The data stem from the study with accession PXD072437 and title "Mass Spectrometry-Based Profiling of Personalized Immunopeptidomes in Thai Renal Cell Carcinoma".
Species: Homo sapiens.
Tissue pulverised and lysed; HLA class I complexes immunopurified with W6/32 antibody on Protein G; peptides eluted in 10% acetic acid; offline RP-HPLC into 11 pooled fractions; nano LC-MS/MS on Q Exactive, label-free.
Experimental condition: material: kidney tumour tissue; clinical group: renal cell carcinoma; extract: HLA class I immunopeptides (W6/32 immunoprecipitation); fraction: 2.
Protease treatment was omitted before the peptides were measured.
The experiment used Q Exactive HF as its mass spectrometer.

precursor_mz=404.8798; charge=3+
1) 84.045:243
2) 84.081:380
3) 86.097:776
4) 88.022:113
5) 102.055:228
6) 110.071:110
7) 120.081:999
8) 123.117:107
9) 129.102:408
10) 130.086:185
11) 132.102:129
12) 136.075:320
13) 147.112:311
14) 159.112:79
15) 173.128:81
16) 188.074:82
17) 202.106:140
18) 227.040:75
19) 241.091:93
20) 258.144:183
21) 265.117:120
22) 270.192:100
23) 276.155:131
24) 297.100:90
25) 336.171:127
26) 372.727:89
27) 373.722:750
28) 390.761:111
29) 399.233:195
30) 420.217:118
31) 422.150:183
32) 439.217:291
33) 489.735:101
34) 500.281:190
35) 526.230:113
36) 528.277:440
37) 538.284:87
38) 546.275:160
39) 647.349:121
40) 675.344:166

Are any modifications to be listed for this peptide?
No reportable modification.

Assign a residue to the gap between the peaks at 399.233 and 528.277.
Gap: 129.044 | Match: glutamate (E) | Residue mass: 129.043

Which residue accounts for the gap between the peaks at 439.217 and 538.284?
Here the gap is 99.067, a match for valine (V) with its residue mass of 99.068.

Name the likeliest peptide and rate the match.
RIEEFVYEK (high, 99%)

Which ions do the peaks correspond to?
E-H2O immonium 84.045 | K-NH3 immonium 84.081 | L/I immonium 86.097 | E immonium 102.055 | F immonium 120.081 | y1-H2O 129.102 | y1-NH3 130.086 | Y immonium 136.075 | y1 147.112 | y2-H2O 258.144 | b2 270.192 | y2 276.155 | b3 399.233 | y3 439.217 | a4 500.281 | b4 528.277 | y4 538.284 | a5 647.349 | b5 675.344

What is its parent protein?
Endophilin-B1 (SH3GLB1, Q9Y371), residues 74 to 82.

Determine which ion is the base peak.
That peak, m/z 120.081, is F immonium: the immonium ion of phenylalanine.

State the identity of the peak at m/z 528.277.
m/z 528.277: b4, the first 4 residues (RIEE), charge 1+.